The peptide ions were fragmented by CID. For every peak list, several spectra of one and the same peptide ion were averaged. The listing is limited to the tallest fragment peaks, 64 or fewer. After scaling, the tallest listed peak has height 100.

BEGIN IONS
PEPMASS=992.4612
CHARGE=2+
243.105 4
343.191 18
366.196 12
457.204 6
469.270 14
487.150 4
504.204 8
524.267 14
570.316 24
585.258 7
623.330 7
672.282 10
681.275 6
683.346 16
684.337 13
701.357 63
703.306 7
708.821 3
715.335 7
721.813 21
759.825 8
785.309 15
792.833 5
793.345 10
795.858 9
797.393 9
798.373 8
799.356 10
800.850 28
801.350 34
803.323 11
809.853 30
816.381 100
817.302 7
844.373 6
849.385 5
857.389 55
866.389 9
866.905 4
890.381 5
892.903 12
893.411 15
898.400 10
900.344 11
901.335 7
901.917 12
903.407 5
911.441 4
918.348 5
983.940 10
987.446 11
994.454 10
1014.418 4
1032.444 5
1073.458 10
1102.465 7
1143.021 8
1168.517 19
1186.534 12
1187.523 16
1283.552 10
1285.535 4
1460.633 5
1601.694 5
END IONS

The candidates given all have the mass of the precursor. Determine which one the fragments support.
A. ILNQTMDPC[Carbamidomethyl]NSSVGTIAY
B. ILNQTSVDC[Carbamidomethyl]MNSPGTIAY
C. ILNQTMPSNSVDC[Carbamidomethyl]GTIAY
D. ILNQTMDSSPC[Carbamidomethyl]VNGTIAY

A = ILNQTMDPC[Carbamidomethyl]NSSVGTIAY.

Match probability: 99%
Peak annotations:
816.38 → b7
701.36 → b6
570.32 → b5
1168.52 → y11
343.19 → internal GTIA
1187.52 → b10
683.35 → b6-18
893.41 → y9-18
469.27 → b4
524.27 → y5
684.34 → b6-17
366.20 → y3
799.36 → b7-17
1073.46 → b9
983.94 → prec-17^2+
1283.55 → y12
797.39 → y8
798.37 → b7-18
623.33 → y6
1460.63 → b13
1601.69 → b15-17
243.11 → internal NQ
911.44 → y9
487.15 → internal DPC[Carbamidomethyl]N